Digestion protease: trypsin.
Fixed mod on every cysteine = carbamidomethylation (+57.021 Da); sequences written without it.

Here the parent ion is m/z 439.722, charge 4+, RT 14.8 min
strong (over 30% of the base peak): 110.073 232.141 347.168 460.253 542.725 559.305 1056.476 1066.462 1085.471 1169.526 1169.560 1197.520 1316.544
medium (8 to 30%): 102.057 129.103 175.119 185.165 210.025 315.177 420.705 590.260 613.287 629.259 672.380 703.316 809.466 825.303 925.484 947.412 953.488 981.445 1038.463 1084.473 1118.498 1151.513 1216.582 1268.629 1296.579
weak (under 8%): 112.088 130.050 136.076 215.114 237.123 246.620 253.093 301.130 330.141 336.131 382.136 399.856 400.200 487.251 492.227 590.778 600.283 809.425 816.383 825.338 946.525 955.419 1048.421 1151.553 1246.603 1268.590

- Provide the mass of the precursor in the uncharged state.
  With 1.00728 as the proton mass, (m/z − 1.00728) × 4 = 1754.859 Da.

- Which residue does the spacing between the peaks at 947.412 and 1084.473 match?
  The difference is 137.061, which corresponds to histidine (H), residue mass 137.059.

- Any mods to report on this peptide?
  Yes: acetylation on the N-terminus.

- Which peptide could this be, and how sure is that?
  (ac)-SDHKHYHHLVIDGR (confident, 99%)

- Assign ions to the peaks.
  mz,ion
110.073,imm. H
112.088,imm. R-NH3
130.050,b1
136.076,imm. Y
175.119,y1
215.114,y2-NH3
232.141,y2
330.141,y3-NH3
347.168,y3
382.136,b3
399.856,b9+++
460.253,y4
809.466,y7
946.525,y8
947.412,b7
1056.476,a8
1066.462,b8-H2O
1084.473,b8

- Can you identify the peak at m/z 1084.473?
  m/z 1084.473, ion b8, the first 8 residues (SDHKHYHH), charge 1+.

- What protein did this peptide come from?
  Ribosomal protein L13, putative (ACA1_315760, L8HCV0), residues 2 to 15.

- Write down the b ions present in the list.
  b1, b3, b7, b8 and b9.

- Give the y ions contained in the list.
  y1, y2, y3, y4, y7 and y8.